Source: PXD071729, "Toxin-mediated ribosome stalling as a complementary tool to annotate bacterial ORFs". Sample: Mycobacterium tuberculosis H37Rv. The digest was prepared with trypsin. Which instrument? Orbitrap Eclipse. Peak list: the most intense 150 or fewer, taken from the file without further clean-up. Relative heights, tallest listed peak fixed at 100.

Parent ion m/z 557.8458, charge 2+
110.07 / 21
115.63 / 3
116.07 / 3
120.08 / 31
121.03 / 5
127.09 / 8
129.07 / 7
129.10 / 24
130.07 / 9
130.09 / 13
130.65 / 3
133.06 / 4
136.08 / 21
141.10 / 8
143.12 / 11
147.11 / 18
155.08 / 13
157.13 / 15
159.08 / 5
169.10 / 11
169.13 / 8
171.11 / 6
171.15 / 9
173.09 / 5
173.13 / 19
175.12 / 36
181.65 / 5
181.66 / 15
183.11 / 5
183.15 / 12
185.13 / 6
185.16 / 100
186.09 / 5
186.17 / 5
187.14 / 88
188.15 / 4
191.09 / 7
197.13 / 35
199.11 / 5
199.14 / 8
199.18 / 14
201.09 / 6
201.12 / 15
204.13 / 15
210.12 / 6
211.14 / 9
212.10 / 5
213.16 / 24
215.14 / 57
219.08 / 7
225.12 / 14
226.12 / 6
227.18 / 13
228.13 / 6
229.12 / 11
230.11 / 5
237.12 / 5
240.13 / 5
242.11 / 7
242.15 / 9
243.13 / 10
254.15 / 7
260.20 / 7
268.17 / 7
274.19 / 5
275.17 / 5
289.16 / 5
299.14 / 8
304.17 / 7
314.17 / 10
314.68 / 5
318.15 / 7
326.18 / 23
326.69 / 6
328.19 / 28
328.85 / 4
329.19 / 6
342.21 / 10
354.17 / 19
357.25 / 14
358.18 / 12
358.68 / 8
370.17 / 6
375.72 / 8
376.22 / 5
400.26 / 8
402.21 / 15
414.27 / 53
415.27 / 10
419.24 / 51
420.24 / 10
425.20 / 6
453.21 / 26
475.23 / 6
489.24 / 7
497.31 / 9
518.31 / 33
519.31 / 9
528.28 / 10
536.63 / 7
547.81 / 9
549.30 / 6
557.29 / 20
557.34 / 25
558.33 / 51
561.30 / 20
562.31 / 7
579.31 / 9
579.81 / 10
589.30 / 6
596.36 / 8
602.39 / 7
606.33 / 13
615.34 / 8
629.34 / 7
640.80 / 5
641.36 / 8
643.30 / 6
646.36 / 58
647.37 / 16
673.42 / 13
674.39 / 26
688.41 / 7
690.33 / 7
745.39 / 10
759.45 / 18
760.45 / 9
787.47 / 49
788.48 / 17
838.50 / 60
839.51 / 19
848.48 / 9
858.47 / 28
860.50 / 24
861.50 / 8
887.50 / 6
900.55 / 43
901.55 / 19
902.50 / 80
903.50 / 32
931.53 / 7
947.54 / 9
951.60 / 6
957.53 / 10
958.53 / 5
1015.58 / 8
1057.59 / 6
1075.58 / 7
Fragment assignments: 147.11 [y1], 260.20 [y2], 602.39 [y5], 673.42 [y6], 787.47 [y7], 900.55 [y8], 215.14 [b2], 129.10 [y1-H2O], 130.09 [y1-NH3], 197.13 [b2-H2O], 187.14 [a2], 188.15 [a2 iso1], 788.48 [y7 iso1], 901.55 [y8 iso1]
Suggested sequence: TLINATQLLK, probability 99%
Modified residues: none
Monoisotopic mass: 1113.6758 Da
Error: +1.2 ppm
Matched intensity: 18%
Backbone bonds with an ion: 6 of 9
Protein match: ESX-1 secretion-associated protein EspA (espA, P9WJE1)
Residues whose order the peaks leave open: T1-L2, T6-L8
Probable co-eluting peptide: EIEAPGSGATLQVPFR, 3+, precursor 557.96. Ions: 175.12 [y1], 243.13 [b2], 419.24 [y3], 518.31 [y4], 646.36 [y5], 759.45 [y6], 860.50 [y7], 931.53 [y8], 1075.58 [y10]